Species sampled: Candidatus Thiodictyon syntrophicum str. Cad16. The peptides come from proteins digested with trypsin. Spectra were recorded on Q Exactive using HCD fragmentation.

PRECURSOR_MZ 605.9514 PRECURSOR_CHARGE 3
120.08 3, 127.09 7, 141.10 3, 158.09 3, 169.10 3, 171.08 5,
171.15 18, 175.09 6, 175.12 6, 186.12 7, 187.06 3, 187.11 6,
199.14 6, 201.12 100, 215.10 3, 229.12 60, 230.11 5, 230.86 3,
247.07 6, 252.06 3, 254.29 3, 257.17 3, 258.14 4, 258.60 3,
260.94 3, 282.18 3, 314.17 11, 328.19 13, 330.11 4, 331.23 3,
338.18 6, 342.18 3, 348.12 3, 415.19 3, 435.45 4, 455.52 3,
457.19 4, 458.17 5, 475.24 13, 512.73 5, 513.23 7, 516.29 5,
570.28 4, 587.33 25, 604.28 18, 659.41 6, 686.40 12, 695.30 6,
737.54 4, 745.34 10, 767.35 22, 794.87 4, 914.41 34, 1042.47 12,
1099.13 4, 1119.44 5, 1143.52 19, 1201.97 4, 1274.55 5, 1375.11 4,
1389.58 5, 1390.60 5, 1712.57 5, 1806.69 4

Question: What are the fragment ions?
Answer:
y1 175.12
y2 338.18
y3 475.24
y4 604.28
y5 767.35
y6 914.41
y7 1042.47
y8 1143.52
y9 1274.55
y10 1389.58
y10^2 695.30
b2 229.12
b3 328.19
y1-NH3 158.09
y7-H2O^2 512.73
y7-NH3^2 513.23
a2 201.12
int. VV-CO 171.15
int. VD-CO 187.11
int. VV 199.14
int. VD 215.10
int. TQ 230.11
int. DM 247.07
int. VVD 314.17
int. DMT-H2O 330.11
int. DMT 348.12
immonium F 120.08

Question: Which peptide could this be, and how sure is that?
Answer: DLVVDMTQFYEHYR
Estimated confidence: 99%